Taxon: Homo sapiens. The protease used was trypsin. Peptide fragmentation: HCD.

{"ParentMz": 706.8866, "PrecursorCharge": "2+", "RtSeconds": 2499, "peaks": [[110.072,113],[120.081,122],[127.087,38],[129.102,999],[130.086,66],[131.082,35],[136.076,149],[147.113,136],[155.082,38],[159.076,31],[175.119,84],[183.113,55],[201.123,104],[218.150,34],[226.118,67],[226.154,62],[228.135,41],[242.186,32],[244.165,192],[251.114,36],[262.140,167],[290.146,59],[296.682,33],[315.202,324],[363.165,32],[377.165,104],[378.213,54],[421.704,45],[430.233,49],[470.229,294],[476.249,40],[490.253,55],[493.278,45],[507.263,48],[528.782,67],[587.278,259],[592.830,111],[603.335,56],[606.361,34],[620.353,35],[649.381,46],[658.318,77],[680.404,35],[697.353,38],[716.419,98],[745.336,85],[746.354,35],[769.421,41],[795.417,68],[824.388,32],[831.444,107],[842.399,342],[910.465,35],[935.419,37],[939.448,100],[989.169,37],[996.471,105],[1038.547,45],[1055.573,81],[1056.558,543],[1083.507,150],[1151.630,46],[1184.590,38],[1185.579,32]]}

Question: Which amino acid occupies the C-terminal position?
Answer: It is lysine (K).

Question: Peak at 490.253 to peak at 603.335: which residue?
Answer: Gap of 113.082 observed, consistent with residue mass 113.084 for leucine or isoleucine (L/I).

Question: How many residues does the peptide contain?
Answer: 12 amino acid residues.

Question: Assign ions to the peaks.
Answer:
m/z 147.113: y1
m/z 262.140: y2
m/z 377.165: y3
m/z 490.253: y4
m/z 603.335: y5
m/z 716.419: y6
m/z 831.444: y7
m/z 1056.558: y9
m/z 528.782: y9++
m/z 592.830: y10++
m/z 697.353: b6
m/z 1151.630: b10
m/z 129.102: y1-H2O
m/z 130.086: y1-NH3
m/z 1038.547: y9-H2O
m/z 201.123: a2

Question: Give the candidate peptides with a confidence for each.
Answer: DLKPQN[Deamidated]LLIDDK
Estimated confidence: good

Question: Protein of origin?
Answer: Cyclin-dependent kinase 1 (CDK1, P06493), residues 128 to 139.

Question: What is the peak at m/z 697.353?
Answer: It is b6 at m/z 697.353: the first 6 residues (DLKPQN), charge 1+.